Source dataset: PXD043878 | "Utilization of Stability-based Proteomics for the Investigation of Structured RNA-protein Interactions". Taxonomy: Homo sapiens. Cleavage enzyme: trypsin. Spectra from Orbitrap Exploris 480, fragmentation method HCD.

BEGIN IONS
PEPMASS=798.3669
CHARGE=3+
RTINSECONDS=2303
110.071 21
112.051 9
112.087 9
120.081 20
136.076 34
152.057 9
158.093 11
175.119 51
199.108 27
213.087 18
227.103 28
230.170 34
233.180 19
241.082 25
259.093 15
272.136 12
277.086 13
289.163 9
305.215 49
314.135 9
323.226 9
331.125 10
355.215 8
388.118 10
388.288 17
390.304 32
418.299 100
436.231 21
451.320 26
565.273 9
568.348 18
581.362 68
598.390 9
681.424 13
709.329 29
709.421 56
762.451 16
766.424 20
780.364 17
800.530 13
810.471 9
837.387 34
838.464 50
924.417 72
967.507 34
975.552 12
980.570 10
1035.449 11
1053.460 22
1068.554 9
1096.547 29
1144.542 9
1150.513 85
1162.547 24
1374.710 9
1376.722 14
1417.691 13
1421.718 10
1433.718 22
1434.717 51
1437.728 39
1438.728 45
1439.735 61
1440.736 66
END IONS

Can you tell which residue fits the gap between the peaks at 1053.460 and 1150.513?
A difference of 97.053 is observed; it matches proline (P), residue mass 97.053.

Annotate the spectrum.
[(175.119, "y1"), (289.163, "y2"), (436.231, "y3"), (565.273, "y4"), (709.329, "y6"), (780.364, "y7"), (837.387, "y8"), (924.417, "y9"), (1053.460, "y10"), (1150.513, "y11"), (418.299, "b1"), (581.362, "b2"), (709.421, "b3"), (838.464, "b4"), (967.507, "b5"), (1096.547, "b6"), (158.093, "y1-NH3"), (272.136, "y2-NH3"), (1035.449, "y10-H2O"), (390.304, "a1"), (681.424, "a3"), (810.471, "a4"), (1068.554, "a6"), (199.108, "int PE-CO"), (227.103, "int PE"), (241.082, "int EE-H2O"), (259.093, "int EE"), (277.086, "int EM(ox)"), (314.135, "int PES"), (112.087, "imm R-NH3"), (120.081, "imm F"), (136.076, "imm Y"), (305.215, "tag ion")]

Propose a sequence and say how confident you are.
{"(tmtpro)-IYQEEEM(ox)PESGAGSEFNR": "99%"}

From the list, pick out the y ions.
y1, y2, y3, y4, y6, y7, y8, y9, y10 and y11.